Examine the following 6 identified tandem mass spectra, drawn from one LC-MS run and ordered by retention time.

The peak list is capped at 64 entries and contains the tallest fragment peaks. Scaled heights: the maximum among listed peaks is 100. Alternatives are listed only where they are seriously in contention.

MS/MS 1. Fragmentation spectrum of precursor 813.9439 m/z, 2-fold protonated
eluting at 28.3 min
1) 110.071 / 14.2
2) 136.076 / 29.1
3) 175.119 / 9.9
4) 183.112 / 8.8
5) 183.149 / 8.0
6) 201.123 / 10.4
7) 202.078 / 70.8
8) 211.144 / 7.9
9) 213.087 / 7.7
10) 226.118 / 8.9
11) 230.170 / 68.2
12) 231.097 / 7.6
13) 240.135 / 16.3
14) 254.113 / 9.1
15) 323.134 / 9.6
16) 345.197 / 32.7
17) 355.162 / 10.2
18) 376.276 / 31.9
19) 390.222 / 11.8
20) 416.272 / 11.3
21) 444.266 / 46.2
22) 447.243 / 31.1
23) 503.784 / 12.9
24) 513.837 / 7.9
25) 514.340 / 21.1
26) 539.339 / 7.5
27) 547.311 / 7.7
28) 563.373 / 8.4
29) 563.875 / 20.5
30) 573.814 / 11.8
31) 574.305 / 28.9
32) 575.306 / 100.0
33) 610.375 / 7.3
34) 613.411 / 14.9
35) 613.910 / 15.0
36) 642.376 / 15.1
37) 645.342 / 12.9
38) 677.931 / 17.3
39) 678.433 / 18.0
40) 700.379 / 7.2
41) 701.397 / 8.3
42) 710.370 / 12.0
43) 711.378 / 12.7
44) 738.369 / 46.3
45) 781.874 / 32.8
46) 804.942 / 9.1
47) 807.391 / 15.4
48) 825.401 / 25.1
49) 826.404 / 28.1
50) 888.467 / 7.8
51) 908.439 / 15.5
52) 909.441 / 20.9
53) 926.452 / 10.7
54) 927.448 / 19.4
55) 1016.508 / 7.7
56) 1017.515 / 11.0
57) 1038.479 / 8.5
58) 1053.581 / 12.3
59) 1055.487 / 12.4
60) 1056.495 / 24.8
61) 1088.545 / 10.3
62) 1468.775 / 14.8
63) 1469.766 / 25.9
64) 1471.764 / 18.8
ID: [+229.1629]-GATDALEEAYK[+229.1629] isolated at M+1 [very high]
PTMs: a TMT 6/10/11-plex tag on the N-terminus and a TMT 6/10/11-plex tag on K11
Measured neutral mass: 1625.873 Da (M+1 peak)
Peak annotations: 136.076 (imm. Y), 230.170 (tag ion), 376.276 (y1), 539.339 (y2), 574.305 (b4), 575.306 (y8-H2O 2+), 610.375 (y3), 645.342 (b5), 1016.508 (b8), 1017.515 (b8 isotope)

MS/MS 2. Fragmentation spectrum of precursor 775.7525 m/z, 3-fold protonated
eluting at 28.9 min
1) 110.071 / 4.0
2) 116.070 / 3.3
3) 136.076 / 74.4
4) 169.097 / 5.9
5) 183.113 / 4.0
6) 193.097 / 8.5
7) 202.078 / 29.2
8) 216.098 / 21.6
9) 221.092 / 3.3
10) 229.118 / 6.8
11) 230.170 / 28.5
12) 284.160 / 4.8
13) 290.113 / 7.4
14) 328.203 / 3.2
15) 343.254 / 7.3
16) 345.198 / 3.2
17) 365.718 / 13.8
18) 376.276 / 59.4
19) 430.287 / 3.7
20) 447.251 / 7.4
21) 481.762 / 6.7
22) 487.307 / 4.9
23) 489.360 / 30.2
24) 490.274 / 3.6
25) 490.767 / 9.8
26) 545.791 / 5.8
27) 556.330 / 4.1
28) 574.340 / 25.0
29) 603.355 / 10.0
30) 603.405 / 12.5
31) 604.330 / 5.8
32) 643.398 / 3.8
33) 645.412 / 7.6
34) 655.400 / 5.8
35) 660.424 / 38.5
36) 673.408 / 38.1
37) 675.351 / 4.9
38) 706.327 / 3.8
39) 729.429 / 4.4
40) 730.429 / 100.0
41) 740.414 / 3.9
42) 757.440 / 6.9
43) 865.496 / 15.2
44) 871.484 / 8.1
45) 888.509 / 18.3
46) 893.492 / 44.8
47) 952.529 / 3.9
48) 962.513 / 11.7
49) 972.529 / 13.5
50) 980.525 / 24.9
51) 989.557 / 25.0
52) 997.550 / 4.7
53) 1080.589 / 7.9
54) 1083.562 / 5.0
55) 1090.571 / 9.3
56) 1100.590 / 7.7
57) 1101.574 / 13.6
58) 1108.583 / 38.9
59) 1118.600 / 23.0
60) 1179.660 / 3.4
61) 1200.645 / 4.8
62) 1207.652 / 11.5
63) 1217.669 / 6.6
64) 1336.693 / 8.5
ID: [+229.1629]-LSGSVGYSQVETNNGNLK[+229.1629] [very high]
PTMs: a TMT 6/10/11-plex tag on the N-terminus and a TMT 6/10/11-plex tag on K18
Protein match: Porin family protein (EU348_02495, A0A411DI92)
Protein positions: 27-44
Measured neutral mass: 2324.236 Da
Peak annotations: 136.076 (imm. Y), 193.097 (internal GY-CO), 216.098 (internal SQ), 221.092 (internal GY), 229.118 (internal VE), 230.170 (tag ion), 343.254 (b1), 376.276 (y1), 430.287 (b2), 487.307 (b3), 489.360 (y2), 556.330 (b4-H2O), 574.340 (b4), 603.405 (y3), 643.398 (y4-NH3), 645.412 (a5), 655.400 (b5-H2O), 660.424 (y4), 673.408 (b5), 730.429 (b6), 757.440 (y5-NH3), 865.496 (a7), 871.484 (y6-NH3), 888.509 (y6), 893.492 (b7), 952.529 (a8), 962.513 (b8-H2O), 972.529 (y7-NH3), 980.525 (b8), 989.557 (y7), 1080.589 (a9), 1090.571 (b9-H2O), 1100.590 (y8-H2O), 1101.574 (y8-NH3), 1108.583 (b9), 1118.600 (y8), 1179.660 (a10), 1200.645 (y9-NH3), 1207.652 (b10), 1217.669 (y9), 1336.693 (b11)

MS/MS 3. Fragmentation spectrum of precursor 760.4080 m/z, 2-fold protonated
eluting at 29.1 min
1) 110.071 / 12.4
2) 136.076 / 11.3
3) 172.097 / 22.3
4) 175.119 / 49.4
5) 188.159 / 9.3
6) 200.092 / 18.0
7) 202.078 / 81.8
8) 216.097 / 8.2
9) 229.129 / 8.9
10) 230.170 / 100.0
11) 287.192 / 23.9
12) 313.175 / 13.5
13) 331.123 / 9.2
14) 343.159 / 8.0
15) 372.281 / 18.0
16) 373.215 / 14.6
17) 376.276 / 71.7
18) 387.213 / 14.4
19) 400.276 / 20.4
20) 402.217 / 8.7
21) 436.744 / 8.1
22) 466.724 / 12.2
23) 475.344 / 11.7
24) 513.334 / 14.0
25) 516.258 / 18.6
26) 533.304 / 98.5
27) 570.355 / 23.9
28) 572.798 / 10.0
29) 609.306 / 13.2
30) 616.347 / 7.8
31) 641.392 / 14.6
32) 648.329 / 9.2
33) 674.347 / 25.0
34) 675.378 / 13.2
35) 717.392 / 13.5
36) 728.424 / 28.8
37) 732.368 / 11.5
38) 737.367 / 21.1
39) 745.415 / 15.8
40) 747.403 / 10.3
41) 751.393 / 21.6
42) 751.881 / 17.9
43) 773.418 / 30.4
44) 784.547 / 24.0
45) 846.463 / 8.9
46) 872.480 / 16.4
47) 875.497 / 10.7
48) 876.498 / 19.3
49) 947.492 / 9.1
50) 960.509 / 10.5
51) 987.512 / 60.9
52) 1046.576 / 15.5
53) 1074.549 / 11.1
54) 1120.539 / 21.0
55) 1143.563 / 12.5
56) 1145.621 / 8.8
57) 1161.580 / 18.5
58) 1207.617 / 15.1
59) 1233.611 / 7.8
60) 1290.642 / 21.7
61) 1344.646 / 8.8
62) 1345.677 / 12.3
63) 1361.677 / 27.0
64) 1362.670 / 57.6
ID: [+229.1629]-GIC[+57.0215]NVVDSSIAR [very high]
PTMs: a TMT 6/10/11-plex tag on the N-terminus and carbamidomethylation on C3
Measured neutral mass: 1518.801 Da
Peak annotations: 175.119 (y1), 229.129 (y2-NH3), 230.170 (tag ion), 287.192 (b1), 372.281 (a2), 400.276 (b2), 533.304 (y5), 648.329 (y6), 674.347 (b4), 747.403 (y7), 751.393 (precursor-H2O 2+), 773.418 (b5), 846.463 (y8), 872.480 (b6), 960.509 (y9), 987.512 (b7), 1074.549 (b8), 1120.539 (y10), 1143.563 (b9-H2O), 1161.580 (b9), 1233.611 (y11), 1345.677 (b11)

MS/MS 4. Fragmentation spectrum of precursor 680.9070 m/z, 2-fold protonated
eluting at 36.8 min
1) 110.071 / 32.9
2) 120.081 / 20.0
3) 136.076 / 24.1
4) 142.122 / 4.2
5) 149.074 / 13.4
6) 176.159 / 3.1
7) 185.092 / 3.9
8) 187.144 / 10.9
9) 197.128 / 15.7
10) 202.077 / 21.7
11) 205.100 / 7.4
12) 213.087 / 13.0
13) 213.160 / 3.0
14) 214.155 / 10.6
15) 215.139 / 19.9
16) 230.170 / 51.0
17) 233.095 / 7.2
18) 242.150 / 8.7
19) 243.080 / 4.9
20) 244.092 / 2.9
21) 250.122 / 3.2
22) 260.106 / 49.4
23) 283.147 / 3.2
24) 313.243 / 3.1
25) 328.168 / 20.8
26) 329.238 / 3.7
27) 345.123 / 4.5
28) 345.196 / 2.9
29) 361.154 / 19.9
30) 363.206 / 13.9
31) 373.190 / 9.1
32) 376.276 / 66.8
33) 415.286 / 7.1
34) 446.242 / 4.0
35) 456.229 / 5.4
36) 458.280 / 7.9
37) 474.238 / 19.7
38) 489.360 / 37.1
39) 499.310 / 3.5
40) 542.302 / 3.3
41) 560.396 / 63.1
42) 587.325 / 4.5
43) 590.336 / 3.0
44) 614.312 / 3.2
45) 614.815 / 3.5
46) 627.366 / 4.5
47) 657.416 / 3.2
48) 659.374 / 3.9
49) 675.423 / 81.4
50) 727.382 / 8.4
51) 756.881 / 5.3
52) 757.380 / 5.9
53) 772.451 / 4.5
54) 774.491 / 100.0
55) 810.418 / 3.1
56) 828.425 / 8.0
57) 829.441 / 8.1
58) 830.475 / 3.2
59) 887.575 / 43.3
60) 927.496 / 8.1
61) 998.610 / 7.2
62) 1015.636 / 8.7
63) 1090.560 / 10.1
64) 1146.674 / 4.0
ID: LTMQIVDALK[+229.1629] [very high]
PTMs: a TMT 6/10/11-plex tag on K10
Protein match: GTP cyclohydrolase 1 (folE, A0A0N0IVD2)
Protein positions: 151-160
Measured neutral mass: 1359.799 Da
Peak annotations: 187.144 (a2), 197.128 (b2-H2O), 205.100 (internal TM-CO), 213.160 (internal IV), 214.155 (internal QI-CO), 215.139 (b2), 230.170 (tag ion), 233.095 (internal TM), 242.150 (internal QI), 260.106 (internal MQ), 328.168 (b3-H2O), 361.154 (internal TMQ), 373.190 (internal MQI), 376.276 (y1), 446.242 (a4), 456.229 (b4-H2O), 474.238 (b4), 489.360 (y2), 560.396 (y3), 587.325 (b5), 657.416 (y4-H2O), 675.423 (y4), 774.491 (y5), 887.575 (y6), 998.610 (y7-NH3), 1015.636 (y7), 1146.674 (y8)

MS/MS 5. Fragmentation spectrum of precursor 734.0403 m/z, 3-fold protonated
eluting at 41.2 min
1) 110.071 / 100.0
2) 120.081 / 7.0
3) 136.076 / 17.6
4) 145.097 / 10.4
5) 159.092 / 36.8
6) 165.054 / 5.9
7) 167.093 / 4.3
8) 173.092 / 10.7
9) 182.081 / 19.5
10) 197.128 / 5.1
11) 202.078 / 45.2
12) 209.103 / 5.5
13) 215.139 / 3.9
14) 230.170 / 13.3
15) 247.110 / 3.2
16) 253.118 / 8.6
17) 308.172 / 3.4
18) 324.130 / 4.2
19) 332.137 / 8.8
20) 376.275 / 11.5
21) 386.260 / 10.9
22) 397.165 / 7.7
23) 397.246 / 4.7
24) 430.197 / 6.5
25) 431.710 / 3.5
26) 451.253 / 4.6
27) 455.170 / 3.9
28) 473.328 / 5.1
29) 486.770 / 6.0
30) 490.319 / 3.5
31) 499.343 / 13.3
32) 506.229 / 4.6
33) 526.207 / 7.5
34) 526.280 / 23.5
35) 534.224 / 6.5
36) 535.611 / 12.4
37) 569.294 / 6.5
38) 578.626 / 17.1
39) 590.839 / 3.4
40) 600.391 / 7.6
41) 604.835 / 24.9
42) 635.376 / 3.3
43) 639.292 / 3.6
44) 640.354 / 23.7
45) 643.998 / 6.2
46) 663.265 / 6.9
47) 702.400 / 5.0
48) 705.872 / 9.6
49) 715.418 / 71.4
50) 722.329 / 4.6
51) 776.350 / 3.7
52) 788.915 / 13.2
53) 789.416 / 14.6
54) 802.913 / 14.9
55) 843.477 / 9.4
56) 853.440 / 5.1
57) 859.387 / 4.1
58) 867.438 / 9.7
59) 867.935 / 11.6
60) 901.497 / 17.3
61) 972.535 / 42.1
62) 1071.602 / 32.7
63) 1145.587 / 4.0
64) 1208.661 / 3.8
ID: [+229.1629]-GVITDWAVHAMGHELTAY [very high]
PTMs: a TMT 6/10/11-plex tag on the N-terminus
Measured neutral mass: 2199.099 Da
Peak annotations: 110.071 (imm. H), 136.076 (imm. Y), 145.097 (internal TA-CO), 159.092 (imm. W), 173.092 (internal TA), 182.081 (y1), 197.128 (internal IT-H2O), 209.103 (internal HA), 215.139 (internal IT), 230.170 (tag ion), 253.118 (y2), 308.172 (internal AVH), 324.130 (internal GHE), 386.260 (b2), 397.165 (internal HAMG), 455.170 (internal MGHE), 499.343 (b3), 600.391 (b4), 604.835 (b9 2+), 640.354 (b10 2+), 705.872 (b11 2+), 715.418 (b5), 802.913 (b13 2+), 867.438 (b14 2+), 867.935 (b14 2+ isotope), 901.497 (b6), 972.535 (b7), 1071.602 (b8), 1208.661 (b9)

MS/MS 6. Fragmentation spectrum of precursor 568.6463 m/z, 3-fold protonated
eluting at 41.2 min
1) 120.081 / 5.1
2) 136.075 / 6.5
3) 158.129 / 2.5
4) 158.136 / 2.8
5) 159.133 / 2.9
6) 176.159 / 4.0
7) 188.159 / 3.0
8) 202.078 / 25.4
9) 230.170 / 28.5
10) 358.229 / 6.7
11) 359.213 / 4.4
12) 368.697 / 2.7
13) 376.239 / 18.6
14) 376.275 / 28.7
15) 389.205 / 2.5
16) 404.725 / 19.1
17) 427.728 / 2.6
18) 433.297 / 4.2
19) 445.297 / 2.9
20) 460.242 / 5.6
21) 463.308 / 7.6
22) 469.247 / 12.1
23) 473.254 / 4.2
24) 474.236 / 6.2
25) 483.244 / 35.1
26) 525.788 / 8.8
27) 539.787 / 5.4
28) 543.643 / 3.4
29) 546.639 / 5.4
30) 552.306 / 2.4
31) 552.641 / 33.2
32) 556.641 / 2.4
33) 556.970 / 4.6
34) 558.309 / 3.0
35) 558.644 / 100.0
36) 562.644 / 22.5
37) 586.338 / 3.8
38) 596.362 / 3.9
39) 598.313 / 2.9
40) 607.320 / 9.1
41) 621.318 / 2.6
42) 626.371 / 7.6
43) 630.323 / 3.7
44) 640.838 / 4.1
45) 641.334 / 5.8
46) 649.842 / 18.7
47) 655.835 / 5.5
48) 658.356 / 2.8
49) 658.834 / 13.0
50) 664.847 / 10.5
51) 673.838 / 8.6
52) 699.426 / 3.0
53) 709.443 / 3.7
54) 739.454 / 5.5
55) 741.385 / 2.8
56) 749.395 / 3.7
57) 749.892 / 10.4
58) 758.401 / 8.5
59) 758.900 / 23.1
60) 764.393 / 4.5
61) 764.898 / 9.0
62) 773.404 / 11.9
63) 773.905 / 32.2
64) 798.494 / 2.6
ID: [+229.1629]-ENLIVELYSK[+229.1629] with a calcium ion in place of two protons (+37.947 Da); the site is not settled [high]
Protein match: Small ribosomal subunit protein uS4 (rpsD, A0A411DNE1)
Protein positions: 193-202
Measured neutral mass: 1702.917 Da
Peak annotations: 136.075 (imm. Y), 230.170 (tag ion), 359.213 (b1), 376.275 (y1), 445.297 (y2-H2O), 463.308 (y2), 473.254 (b2), 562.644 (precursor-H2O 3+), 586.338 (b3), 626.371 (y3), 664.847 (y9-NH3 2+), 699.426 (b4), 739.454 (y4), 798.494 (b5)

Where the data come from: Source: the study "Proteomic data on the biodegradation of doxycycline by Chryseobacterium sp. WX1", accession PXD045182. Sampled organism(s): Chryseobacterium sp. P567. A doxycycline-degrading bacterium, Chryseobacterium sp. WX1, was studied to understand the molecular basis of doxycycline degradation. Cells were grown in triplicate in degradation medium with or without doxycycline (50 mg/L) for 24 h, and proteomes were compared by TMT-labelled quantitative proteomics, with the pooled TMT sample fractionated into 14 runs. The sample: strain: WX1; material: cells; time: 24 h; medium: doxycycline degradation medium. Digestion of the proteins employed trypsin. Spectra were acquired by HCD fragmentation; the instrument was Orbitrap Exploris 480.